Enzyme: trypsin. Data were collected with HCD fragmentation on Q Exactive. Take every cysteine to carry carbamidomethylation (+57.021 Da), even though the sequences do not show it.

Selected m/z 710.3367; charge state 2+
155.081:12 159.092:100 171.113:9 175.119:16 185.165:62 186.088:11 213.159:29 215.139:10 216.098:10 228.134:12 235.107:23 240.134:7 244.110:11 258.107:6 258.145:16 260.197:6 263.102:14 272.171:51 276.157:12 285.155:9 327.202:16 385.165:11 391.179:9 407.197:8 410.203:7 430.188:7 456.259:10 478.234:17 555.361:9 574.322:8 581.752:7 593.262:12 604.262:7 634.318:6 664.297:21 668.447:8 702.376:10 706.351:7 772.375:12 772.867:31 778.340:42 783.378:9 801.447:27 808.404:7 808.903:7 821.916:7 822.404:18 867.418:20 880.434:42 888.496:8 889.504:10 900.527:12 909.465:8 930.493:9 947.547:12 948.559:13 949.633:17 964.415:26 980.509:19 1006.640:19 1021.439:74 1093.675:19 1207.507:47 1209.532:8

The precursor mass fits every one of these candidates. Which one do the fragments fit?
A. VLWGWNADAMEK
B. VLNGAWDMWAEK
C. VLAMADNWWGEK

A fits best. Match counts for b and y ions: 12 for A, 5 for B and 4 for C.

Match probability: 99%
Fragment assignments: immonium W = 159.092, a2 = 185.165, int. NA = 186.088, b2 = 213.159, int. WG = 244.110, int. ADA = 258.107, y2-H2O = 258.145, y2 = 276.157, y3 = 407.197, int. WGW = 430.188, b4 = 456.259, y4 = 478.234, y5 = 593.262, y10^2 = 604.262, y6 = 664.297, y7 = 778.340, y8 = 964.415, y9 = 1021.439, y10 = 1207.507